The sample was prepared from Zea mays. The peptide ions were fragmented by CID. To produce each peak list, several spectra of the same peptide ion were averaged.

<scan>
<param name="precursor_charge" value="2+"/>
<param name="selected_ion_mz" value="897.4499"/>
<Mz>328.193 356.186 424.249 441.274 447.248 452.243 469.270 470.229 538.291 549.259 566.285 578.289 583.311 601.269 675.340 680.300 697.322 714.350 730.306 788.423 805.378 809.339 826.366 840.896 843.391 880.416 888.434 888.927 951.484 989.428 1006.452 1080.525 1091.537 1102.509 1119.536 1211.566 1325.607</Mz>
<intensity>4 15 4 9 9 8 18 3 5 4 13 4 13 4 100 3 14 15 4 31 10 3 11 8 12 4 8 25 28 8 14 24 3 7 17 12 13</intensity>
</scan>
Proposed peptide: IAGNLNMEYLPMGGSVK (0.99)
Cleavages seen: 11 of 16; Stretches of unproven order: G3-N4, G13-K17
Peak labels: a4+ = 328.193, b4+ = 356.186, a5+ = 441.274, y5+ = 447.248, b5-NH3+ = 452.243, b5+ = 469.270, b6-NH3+ = 566.285, y6+ = 578.289, b6+ = 583.311, y7+ = 675.340, b7-NH3+ = 697.322, b7+ = 714.350, y8+ = 788.423, y15++ = 805.378, b8-NH3+ = 826.366, y16++ = 840.896, b8+ = 843.391, prec-H2O++ = 888.434, prec-NH3++ = 888.927, y9+ = 951.484, b9-NH3+ = 989.428, b9+ = 1006.452, y10+ = 1080.525, a10+ = 1091.537, b10-NH3+ = 1102.509, b10+ = 1119.536, y11+ = 1211.566, y12+ = 1325.607